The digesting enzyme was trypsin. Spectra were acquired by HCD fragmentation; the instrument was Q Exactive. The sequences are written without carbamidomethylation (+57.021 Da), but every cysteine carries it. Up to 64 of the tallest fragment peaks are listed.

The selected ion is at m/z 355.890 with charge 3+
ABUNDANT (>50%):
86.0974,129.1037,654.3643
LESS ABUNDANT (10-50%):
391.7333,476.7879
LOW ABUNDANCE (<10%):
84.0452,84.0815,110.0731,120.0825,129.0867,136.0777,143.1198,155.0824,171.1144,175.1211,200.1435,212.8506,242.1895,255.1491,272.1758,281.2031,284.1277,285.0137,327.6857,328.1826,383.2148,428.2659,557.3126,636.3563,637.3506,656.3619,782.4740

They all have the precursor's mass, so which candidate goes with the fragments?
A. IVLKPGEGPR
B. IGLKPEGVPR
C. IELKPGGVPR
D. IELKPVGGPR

B

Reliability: very strong, 99%
Fragment matches: imm. L/I at 86.0974, y6+ at 654.3643, y9++ at 476.7879, y7++ at 391.7333, imm. K-NH3 at 84.0815, y4+ at 428.2659, y6++ at 327.6857, a2+ at 143.1198, y2+ at 272.1758, b2+ at 171.1144, y1+ at 175.1211, y5+ at 557.3126, y2-NH3+ at 255.1491, internal LK at 242.1895, y6-H2O+ at 636.3563, imm. E-H2O at 84.0452, internal PEG at 284.1277